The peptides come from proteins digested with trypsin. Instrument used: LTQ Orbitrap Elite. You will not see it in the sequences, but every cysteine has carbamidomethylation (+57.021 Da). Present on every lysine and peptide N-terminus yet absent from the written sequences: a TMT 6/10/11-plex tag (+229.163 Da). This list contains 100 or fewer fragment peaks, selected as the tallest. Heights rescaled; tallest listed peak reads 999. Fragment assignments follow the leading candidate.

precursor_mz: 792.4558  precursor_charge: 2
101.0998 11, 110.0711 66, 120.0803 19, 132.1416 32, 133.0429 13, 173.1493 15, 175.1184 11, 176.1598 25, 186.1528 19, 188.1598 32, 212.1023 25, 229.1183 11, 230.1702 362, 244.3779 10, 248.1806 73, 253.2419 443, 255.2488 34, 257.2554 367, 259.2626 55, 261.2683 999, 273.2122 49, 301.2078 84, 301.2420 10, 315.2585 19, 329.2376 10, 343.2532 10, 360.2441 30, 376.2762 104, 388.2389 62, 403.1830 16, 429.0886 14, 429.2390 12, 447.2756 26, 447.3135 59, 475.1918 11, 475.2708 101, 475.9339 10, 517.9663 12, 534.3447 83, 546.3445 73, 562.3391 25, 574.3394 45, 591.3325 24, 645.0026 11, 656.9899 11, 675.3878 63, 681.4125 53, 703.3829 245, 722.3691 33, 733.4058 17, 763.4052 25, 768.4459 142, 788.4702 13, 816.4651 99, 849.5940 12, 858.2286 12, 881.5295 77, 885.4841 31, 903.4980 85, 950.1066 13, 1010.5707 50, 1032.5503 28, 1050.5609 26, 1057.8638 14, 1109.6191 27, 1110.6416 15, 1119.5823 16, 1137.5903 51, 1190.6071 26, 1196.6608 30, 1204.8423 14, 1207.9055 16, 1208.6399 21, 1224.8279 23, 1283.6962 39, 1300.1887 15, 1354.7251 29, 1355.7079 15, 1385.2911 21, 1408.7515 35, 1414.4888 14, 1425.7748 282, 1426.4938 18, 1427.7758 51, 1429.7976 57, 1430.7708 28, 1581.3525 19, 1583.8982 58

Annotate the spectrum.
* 120.0803 = Imm-F
* 230.1702 = intact tag
* 273.2122 = a1
* 301.2078 = b1
* 360.2441 = a2
* 376.2762 = y1
* 388.2389 = b2
* 403.1830 = internal SSVE
* 447.2756 = a3
* 447.3135 = y2
* 475.2708 = b3
* 534.3447 = y3
* 546.3445 = a4
* 574.3394 = b4
* 675.3878 = a5
* 681.4125 = y4
* 703.3829 = b5
* 768.4459 = y5
* 788.4702 = a6
* 816.4651 = b6
* 881.5295 = y6
* 885.4841 = b7-H2O
* 903.4980 = b7
* 1010.5707 = y7
* 1032.5503 = b8-H2O
* 1050.5609 = b8
* 1119.5823 = b9-H2O
* 1137.5903 = b9
* 1196.6608 = y9
* 1208.6399 = b10
* 1283.6962 = y10
* 1583.8982 = p

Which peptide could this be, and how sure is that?
ASSVEISFSAK
Confidence: 99%